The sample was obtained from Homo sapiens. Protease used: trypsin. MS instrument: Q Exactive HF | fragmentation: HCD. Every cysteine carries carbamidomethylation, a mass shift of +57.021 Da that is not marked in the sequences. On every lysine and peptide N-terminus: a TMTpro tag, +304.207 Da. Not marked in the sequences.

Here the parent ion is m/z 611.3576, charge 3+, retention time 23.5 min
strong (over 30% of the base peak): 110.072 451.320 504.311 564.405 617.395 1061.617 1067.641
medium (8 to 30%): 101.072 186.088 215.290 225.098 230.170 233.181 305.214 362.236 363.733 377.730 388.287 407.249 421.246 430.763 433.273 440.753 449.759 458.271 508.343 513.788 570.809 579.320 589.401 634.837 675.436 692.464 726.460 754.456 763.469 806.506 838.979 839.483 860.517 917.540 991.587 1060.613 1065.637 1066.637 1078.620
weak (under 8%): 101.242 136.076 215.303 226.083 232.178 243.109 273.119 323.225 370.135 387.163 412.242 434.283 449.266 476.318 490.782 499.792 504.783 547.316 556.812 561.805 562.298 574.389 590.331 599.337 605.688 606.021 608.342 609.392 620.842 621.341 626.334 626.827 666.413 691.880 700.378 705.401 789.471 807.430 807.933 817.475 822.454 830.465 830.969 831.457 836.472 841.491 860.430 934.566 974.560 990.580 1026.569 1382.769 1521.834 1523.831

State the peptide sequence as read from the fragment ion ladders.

With a charge of 3+, the precursor at m/z 611.3576 amounts to 1831.051 Da as a neutral molecule.

From a start of water plus a proton (19.018), the y ions read from the C-terminal end:
y1 451.320: +432.302 = K(+304.21)
y2 564.405: +113.085 = L/I
y3 692.464: +128.059 = Q
y4 806.506: +114.042 = N
y5 934.566: +128.060 = Q
y6 991.587: +57.021 = G
y7 1078.620: +87.033 = S
End of the y ladder to MH+: 753.44 = a gap, left open

b ions read from the N-terminal end; the starting point is a proton (1.007):
b1 433.273: +432.266 = Q with the terminal +304.21
b2 504.311: +71.038 = A
b3 617.395: +113.084 = L/I
b4 754.456: +137.061 = H
b5 841.491: +87.035 = S
b7 1026.569: +185.078 = a mass that would fit A + N, or G + Q

Sequence matched: QALHSGQNQLK (theoretical mass 1831.056 Da). The ladders do not distinguish L from I.

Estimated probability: 90%
Annotation: 101.072: imm Q | 110.072: imm H | 186.088: internal GQ | 225.098: internal HS | 243.109: internal QN | 273.119: internal SGQ | 305.214: cleaved tag | 377.730: b4(2+) | 387.163: internal SGQN | 412.242: b5-18(2+) | 421.246: b5(2+) | 433.273: b1 | 440.753: b6-18(2+) | 449.759: b6(2+) | 451.320: y1 | 476.318: a2 | 504.311: b2 | 504.783: b7-18(2+) | 513.788: b7(2+) | 561.805: b8-18(2+) | 562.298: b8-17(2+) | 564.405: y2 | 570.809: b8(2+) | 589.401: a3 | 599.337: y8-18(2+) | 605.688: p-17(3+) | 606.021: p-17(3+) 13C | 608.342: y8(2+) | 617.395: b3 | 634.837: b9(2+) | 675.436: y3-17 | 692.464: y3 | 726.460: a4 | 754.456: b4 | 806.506: y4 | 841.491: b5 | 917.540: y5-17 | 934.566: y5 | 974.560: y6-17 | 991.587: y6 | 1026.569: b7 | 1060.613: y7-18 | 1078.620: y7 | 1382.769: y10-17